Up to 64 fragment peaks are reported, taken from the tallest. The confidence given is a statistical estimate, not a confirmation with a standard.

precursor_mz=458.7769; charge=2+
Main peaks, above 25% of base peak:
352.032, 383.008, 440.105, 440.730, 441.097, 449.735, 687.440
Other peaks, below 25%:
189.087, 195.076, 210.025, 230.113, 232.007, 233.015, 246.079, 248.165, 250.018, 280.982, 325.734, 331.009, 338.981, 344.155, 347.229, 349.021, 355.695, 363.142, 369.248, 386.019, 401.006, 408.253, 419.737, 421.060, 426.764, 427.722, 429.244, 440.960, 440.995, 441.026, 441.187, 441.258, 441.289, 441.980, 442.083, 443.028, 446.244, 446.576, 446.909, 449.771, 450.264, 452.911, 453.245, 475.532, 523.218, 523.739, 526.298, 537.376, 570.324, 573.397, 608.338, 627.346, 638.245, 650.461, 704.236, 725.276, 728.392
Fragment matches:
y3 +TVK 347.229
y5 +II 573.397
y6 +N 687.440
y7²⁺ +Q 408.253
b2 +TQ 230.113
b3 +N 344.155
b5 +II 570.324
parent-H2O²⁺ 449.771
parent-NH3²⁺ 450.264
Top candidate: TQNIITVK (0.90)
Chemical formula: C40H73N11O13
Calculated mass: 915.5389 Da
Precursor error: +0.3 ppm
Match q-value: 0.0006
Measured neutral mass: 915.539 Da
Order not shown by the fragments: T6-K8

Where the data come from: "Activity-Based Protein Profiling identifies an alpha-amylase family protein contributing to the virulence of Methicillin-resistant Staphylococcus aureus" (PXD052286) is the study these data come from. The sample material stems from Staphylococcus aureus. Experimental condition: strain: USA300 JE2; material: cells; medium: tryptic soy agar with 100 mM MgCl2; time: 24 h growth; extract: streptavidin enrichment of probe-labelled proteins. Proteins were proteolysed with trypsin. The peptide ions were fragmented by CID; the mass spectrometer was LTQ Orbitrap.